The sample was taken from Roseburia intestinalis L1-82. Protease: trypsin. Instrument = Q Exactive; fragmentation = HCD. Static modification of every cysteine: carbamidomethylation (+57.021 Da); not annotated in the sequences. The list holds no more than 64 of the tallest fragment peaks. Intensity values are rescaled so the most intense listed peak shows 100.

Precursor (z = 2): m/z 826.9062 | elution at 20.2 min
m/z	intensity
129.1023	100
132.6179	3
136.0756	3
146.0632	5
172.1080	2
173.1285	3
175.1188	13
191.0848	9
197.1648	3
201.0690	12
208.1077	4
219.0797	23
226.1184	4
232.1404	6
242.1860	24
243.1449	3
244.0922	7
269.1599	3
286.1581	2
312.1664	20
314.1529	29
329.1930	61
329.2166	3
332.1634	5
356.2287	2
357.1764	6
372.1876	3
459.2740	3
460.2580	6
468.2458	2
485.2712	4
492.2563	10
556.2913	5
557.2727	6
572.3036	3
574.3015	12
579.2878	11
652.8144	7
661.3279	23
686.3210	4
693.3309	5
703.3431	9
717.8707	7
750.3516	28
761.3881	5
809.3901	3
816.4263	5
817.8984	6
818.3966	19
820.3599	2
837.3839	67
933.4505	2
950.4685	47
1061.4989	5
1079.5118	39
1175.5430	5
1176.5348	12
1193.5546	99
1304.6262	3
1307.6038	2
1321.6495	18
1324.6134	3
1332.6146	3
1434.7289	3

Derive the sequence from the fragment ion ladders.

Neutral mass 1651.798 Da (precursor m/z 826.9062, 2+).

Stepping through the y ions from the C-terminus, beginning from water plus a proton (19.018):
y1 175.1188: +156.1010 = R
y2 232.1404: +57.0216 = G
y3 329.1930: +97.0526 = P
y4 492.2563: +163.0633 = Y
y5 579.2878: +87.0315 = S
y6 693.3309: +114.0431 = N
y7 750.3516: +57.0207 = G
y8 837.3839: +87.0323 = S
y9 950.4685: +113.0846 = L/I
y10 1079.5118: +129.0433 = E
y11 1193.5546: +114.0428 = N
y12 1321.6495: +128.0949 = K
y13 1434.7289: +113.0794 = L/I
Final y -> MH+: 218.08 = a gap consistent with A + M(+15.99), or M + S

b ladder as read from the N-terminus, with a proton (1.007) as the base:
b2 219.0797: +218.0724 = a gap consistent with A + M(+15.99), or M + S
b3 332.1634: +113.0837 = L/I
b4 460.2580: +128.0946 = K
b5 574.3015: +114.0435 = N
b6 703.3431: +129.0416 = E
b7 816.4263: +113.0832 = L/I
b? 1324.6134: +508.1871 = a gap (residues unknown)
From the end of the b ladder to the whole peptide (MH+, less water): 310.18 = a gap (residues unknown)

Sequence with mass gaps: {218.0724}LKNELSGNSYPGR. L is written for L/I.

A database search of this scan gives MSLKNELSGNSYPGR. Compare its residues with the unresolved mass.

Gap 218.0724 -> MS (218.073)
Peptide mass: 1651.799 Da (calculated).

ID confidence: 0.99
What each peak is: [(136.08, "Imm-Y"), (175.12, "y1+"), (191.08, "a2+"), (201.07, "b2-H2O+"), (219.08, "b2+"), (232.14, "y2+"), (242.19, "internal LK"), (243.14, "internal KN"), (244.09, "internal NE"), (312.17, "y3-NH3+"), (314.15, "b3-H2O+"), (329.19, "y3+"), (329.22, "internal SLK"), (332.16, "b3+"), (356.23, "internal LKN"), (357.18, "internal NEL"), (372.19, "internal KNE"), (460.26, "b4+"), (485.27, "internal LKNE"), (492.26, "y4+"), (556.29, "b5-H2O+"), (557.27, "b5-NH3+"), (574.30, "b5+"), (579.29, "y5+"), (652.81, "y12-NH3++"), (661.33, "y12++"), (686.32, "b6-NH3+"), (693.33, "y6+"), (703.34, "b6+"), (717.87, "y13++"), (750.35, "y7+"), (761.39, "y14++"), (816.43, "b7+"), (817.90, "precursor-H2O++"), (818.40, "precursor-NH3++"), (820.36, "y8-NH3+"), (837.38, "y8+"), (933.45, "y9-NH3+"), (950.47, "y9+"), (1061.50, "y10-H2O+"), (1079.51, "y10+"), (1175.54, "y11-H2O+"), (1176.53, "y11-NH3+"), (1193.55, "y11+"), (1304.63, "y12-NH3+"), (1307.60, "b12-NH3+"), (1321.65, "y12+"), (1324.61, "b12+"), (1434.73, "y13+")]